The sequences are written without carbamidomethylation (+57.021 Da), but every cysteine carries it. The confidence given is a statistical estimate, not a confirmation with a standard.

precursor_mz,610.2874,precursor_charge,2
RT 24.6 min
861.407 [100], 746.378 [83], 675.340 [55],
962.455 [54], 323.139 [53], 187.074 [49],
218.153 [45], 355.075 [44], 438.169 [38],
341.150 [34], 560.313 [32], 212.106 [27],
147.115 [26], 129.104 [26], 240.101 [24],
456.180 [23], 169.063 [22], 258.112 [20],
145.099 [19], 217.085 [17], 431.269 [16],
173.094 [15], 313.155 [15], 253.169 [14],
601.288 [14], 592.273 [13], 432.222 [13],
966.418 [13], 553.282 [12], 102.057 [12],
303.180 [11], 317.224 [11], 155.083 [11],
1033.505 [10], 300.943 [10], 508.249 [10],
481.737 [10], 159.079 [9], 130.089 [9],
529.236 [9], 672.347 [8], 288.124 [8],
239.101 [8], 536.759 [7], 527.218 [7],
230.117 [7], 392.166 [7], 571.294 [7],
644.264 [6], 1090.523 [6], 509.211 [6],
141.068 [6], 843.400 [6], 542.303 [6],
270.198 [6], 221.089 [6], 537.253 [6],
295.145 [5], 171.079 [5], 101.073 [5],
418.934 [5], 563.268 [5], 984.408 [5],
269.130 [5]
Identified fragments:
147.12	y1
218.15	y2
317.22	y3
431.27	y4
560.31	y5
675.34	y6
746.38	y7
861.41	y8
962.46	y9
481.74	y9^2+
1090.52	y11
187.07	b2
258.11	b3
129.10	y1-H2O
130.09	y1-NH3
542.30	y5-H2O
843.40	y8-H2O
508.25	y10-H2O^2+
536.76	y11-H2O^2+
537.25	y11-NH3^2+
169.06	b2-H2O
240.10	b3-H2O
341.15	b4-H2O
456.18	b5-H2O
527.22	b6-H2O
984.41	b10-H2O
102.06	a1
159.08	a2
230.12	a3
145.10	internal-AT-CO
155.08	internal-AT-H2O
173.09	internal-AT
217.09	internal-TD
288.12	internal-ATD
Putative peptide: EGATDADENVAK
Chance of being right: 99%
Modifications: none; Formula: C48H78N14O23; Monoisotopic mass: 1218.5364 Da; Precursor error: +19.5 ppm; Share of listed intensity explained: 67%; Organism: Carnobacterium divergens; Order taken from the database: none

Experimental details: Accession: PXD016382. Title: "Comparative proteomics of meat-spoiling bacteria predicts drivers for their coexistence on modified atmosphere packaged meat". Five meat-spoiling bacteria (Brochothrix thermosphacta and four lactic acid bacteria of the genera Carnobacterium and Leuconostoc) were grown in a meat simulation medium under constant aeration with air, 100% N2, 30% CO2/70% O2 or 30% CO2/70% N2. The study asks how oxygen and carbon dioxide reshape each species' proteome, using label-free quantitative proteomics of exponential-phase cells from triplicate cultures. Proteins were cut into peptides with trypsin. Spectra were recorded on Q Exactive HF-X using HCD fragmentation.